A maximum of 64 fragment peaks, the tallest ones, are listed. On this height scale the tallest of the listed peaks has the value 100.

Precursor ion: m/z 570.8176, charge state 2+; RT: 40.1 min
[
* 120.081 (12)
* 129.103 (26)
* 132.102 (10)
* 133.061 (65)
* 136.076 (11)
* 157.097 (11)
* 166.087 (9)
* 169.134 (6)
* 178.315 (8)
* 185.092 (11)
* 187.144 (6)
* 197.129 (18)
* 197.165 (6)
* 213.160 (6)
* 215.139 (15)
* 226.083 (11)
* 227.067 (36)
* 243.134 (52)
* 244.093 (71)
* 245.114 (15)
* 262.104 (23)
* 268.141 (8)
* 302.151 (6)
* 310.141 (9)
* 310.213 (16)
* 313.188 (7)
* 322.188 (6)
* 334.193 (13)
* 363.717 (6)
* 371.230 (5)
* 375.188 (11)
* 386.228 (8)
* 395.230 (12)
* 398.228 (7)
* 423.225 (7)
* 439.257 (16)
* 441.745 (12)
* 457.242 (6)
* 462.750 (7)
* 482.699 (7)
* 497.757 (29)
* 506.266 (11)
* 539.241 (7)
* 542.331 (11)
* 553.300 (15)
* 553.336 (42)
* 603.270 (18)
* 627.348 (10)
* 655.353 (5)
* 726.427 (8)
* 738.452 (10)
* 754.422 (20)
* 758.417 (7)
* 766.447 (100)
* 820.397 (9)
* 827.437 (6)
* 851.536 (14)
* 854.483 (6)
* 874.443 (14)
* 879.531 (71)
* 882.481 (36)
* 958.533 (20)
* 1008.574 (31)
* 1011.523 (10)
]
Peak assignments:
ion	m/z
y1 +N	133.061
y2 +E	262.104
y3 +I	375.188
b4	457.242
b6^2+ +LP	334.193
b7 +V	766.447
b8 +I	879.531
b9 +E	1008.574
y2-H2O	244.093
b5-NH3	553.300
a7	738.452
a8	851.536
internal LPV	310.213
internal AQL	313.188
internal PVIE	439.257
Peptide call: KEAQLPVIEN
Probability: 99%
PTMs: none
Formula: C50H85N13O17
Calculated mass: 1139.6186 Da
Precursor mass error: +1.8 ppm
Intensity explained: 42%
Bonds covered: 5 of 9
Source protein: Plasminogen (PLG, P00747)
Protein's organism: Homo sapiens
Observed mass: 1139.621 Da
Termini: one end was not made by the enzyme
Order not shown by the fragments: K1-Q4, L5-P6

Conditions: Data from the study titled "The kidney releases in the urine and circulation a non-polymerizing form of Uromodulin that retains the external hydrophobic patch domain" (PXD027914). The sample under study is from Homo sapiens. Sample conditions: method: Orbitrap Fusion Lumos, chymotrypsin digest, EThcD. The proteins underwent chymotrypsin digestion. The method of fragmentation was HCD.